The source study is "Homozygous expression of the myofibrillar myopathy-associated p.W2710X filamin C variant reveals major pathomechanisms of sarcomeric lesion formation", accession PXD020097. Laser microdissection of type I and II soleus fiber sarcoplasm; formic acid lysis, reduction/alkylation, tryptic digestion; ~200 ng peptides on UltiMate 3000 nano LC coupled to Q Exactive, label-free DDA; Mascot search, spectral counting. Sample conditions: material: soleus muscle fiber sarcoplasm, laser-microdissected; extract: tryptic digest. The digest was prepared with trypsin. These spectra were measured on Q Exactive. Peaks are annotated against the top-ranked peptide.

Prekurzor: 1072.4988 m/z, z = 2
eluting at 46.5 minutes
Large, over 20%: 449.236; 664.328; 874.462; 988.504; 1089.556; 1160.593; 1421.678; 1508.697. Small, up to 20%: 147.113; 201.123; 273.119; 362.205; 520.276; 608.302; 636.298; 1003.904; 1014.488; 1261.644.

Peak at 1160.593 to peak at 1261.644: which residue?
The residue mass of threonine (T) is 101.048, which matches the gap of 101.051.

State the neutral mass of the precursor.
2142.983 Da = 2 × (m/z − 1.00728).

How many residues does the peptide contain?
It contains 22 residues.

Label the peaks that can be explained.
147.11 y(1)+
201.12 b(2)+
273.12 internal SGQ
362.21 y(4)+
449.24 y(5)+
520.28 y(6)+
608.30 a(6)+
636.30 b(6)+
664.33 y(8)+
874.46 y(10)+
988.50 y(11)+
1089.56 y(12)+
1160.59 y(13)+
1261.64 y(14)+
1421.68 y(15)+
1508.70 y(16)+

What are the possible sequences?
1. SLSGQYSC(+57.02)TATNPIGSASSGAK (prob. 0.99)

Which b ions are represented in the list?
b2 and b6.

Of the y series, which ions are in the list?
y1, y4, y5, y6, y8, y10, y11, y12, y13, y14, y15 and y16.

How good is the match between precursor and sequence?
The calculated value is m/z 1072.4999, and the resulting error is -1.0 ppm.